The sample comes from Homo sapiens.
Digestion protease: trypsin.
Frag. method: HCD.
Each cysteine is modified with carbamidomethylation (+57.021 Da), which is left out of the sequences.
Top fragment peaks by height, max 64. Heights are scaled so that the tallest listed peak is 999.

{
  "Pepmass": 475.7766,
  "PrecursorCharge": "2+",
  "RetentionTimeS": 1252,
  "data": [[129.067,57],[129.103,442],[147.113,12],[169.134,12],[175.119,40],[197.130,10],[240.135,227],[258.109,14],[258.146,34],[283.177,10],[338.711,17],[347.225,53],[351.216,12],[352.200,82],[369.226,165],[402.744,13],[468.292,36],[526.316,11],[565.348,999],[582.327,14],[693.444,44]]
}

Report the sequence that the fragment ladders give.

The precursor at m/z 475.7766 with charge 2+ has a neutral mass of 949.539 Da.

For the y series, read from the C-terminus and start from water plus a proton (19.018):
y1 175.119: +156.101 = R
y3 369.226: +194.107 = maybe P + P
y4 468.292: +99.066 = V
y5 565.348: +97.056 = P
y6 693.444: +128.096 = K
Between the last y ion and the whole peptide (MH+): 257.10 = a gap, perhaps A + W, or C(+57.02) + P, or E + Q

In the b series, reading runs from the N-terminus and begins at a proton (1.007):
b(n) 129.067: +128.060 = a gap, perhaps Q, or A + G
b(n) 258.109: +129.042 = E
b(n) 582.327: +324.218 = a stretch that the mass alone does not identify
Subtract the last b ion from the whole peptide (MH+, less water): 350.21 = a stretch that the mass alone does not identify

From these steps alone: [128.060 Da]EKPV[194.107 Da]R.

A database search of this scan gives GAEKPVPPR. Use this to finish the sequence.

128.060 = GA (calculated 128.059)
194.107 = PP (calculated 194.106)
The whole peptide comes to 949.535 Da, against 949.539 measured.

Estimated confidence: 99%
Marked peaks:
175.12: y1 +R
369.23: y3 +PP
468.29: y4 +V
565.35: y5 +P
283.18: y5²⁺
693.44: y6 +K
347.23: y6²⁺
129.07: b2 +GA
258.11: b3 +E
582.33: b6 +KPV
351.22: y3-H2O
352.20: y3-NH3
338.71: y6-NH3²⁺
402.74: y7-H2O²⁺
169.13: int(PV-CO)
197.13: int(PV)
240.14: int(EK-H2O)
258.15: int(EK)